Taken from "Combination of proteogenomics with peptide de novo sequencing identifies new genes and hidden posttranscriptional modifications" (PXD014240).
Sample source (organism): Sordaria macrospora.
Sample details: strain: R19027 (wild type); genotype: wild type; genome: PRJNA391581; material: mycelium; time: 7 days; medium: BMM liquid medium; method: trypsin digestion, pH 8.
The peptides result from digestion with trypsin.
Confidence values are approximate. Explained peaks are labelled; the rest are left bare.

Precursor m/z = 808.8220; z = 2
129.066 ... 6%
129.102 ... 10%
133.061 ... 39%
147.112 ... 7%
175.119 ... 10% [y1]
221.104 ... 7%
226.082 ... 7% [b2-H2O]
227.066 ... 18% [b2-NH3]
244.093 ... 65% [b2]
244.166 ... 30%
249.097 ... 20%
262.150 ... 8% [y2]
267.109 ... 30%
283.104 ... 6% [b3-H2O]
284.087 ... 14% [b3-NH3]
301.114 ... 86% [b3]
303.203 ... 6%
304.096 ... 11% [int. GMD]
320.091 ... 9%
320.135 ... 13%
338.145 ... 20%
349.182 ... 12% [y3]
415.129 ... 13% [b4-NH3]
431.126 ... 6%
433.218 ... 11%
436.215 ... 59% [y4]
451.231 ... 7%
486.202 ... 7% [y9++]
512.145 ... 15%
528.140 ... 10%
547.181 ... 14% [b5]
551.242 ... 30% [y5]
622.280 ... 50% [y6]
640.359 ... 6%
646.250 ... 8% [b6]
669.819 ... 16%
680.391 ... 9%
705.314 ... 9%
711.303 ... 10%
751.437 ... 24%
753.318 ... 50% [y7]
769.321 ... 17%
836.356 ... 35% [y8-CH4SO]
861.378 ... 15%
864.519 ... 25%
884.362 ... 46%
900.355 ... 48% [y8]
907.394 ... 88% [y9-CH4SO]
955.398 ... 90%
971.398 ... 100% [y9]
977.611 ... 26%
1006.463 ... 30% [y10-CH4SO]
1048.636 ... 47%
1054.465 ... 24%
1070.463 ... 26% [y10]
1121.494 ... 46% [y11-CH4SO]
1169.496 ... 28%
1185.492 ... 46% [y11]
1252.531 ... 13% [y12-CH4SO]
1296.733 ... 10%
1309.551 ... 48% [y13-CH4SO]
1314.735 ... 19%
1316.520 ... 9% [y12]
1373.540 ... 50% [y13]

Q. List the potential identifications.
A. DQGMDVAM[+15.9949]MADSSSR
Match confidence: fairly confident, 85%
Also possible: DQGMDVAMM[+15.9949]ADSSSR (doubtful, 15%)

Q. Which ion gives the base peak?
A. m/z 971.398 is identified as y9, representing the last 9 residues (AMMADSSSR), charge 1+.